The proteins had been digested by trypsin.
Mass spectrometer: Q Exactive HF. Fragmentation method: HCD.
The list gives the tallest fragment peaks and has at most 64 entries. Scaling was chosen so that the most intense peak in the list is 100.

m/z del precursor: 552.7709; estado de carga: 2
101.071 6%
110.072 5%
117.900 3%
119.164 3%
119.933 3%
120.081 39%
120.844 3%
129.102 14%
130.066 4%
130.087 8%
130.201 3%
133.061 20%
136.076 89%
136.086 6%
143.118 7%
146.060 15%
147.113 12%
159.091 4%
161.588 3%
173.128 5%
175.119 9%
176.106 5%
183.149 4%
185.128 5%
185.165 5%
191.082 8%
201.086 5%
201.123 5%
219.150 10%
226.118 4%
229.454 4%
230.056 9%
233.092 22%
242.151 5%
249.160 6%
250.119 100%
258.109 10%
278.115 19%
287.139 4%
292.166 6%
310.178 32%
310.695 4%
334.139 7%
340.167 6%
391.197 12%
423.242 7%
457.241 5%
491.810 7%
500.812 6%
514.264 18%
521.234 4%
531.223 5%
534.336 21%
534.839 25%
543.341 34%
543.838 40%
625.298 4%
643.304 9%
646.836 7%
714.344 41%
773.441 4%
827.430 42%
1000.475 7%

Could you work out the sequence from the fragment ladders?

Charge 2+ and m/z 552.7709 put the neutral mass of the precursor at 1103.527 Da.

y ions in order from the C-terminus, measured from water plus a proton (19.018):
y1 147.113: +128.095 = K
y2 310.178: +163.065 = Y
y3 457.241: +147.063 = F
y4 514.264: +57.023 = G
y5 643.304: +129.040 = E
y6 714.344: +71.040 = A
y7 827.430: +113.086 = L/I
Subtract the last y ion from the whole peptide (MH+): 277.10 = possibly N + Y (order not shown)

b ions in order from the N-terminus, measured from a proton (1.007):
b2 278.115: +277.108 = possibly N + Y (order not shown)
b3 391.197: +113.082 = L/I

Result: (277.108 Da)LAEGFYK, incomplete where a mass is shown. Any L could be I.

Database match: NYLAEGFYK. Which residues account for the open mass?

277.108: NY, 277.106 by calculation
The whole peptide comes to 1103.529 Da, against 1103.527 measured.

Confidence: confident
Labelled peaks:
120.081 immonium F
129.102 y1-H2O
130.087 y1-NH3
136.076 immonium Y
147.113 y1
185.128 internal-LA
201.086 internal-AE
250.119 a2
258.109 internal-AEG
278.115 b2
292.166 y2-H2O
310.178 y2
334.139 internal-EGF
391.197 b3
457.241 y3
514.264 y4
625.298 y5-H2O
643.304 y5
714.344 y6
827.430 y7